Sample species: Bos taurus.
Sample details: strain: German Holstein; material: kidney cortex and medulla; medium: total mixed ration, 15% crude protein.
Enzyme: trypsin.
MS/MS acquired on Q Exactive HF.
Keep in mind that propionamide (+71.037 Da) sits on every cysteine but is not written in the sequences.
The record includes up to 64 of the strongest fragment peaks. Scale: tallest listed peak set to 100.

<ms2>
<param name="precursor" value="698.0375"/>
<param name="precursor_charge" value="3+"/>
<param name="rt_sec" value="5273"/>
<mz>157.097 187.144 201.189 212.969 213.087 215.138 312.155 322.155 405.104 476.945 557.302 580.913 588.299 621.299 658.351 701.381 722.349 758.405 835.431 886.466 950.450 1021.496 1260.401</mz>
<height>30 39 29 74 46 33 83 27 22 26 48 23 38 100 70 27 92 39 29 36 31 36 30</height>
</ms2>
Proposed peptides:
- ITPVDYLLGVADLTGELM[Oxidation]R, 90%
Theoretical neutral mass: 2091.0922 Da
Intensity explained: 68%
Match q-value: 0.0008
Protein's organism: Bos taurus
Precursor neutral mass: 2091.091 Da
Explained peaks:
m/z 322.155: y2
m/z 621.299: y5
m/z 722.349: y6
m/z 835.431: y7
m/z 950.450: y8
m/z 1021.496: y9
m/z 215.138: b2
m/z 557.302: y5-CH4SO
m/z 658.351: y6-CH4SO
m/z 886.466: y8-CH4SO
m/z 187.144: a2
m/z 312.155: internal PVD
m/z 588.299: internal PVDYL
m/z 701.381: internal PVDYLL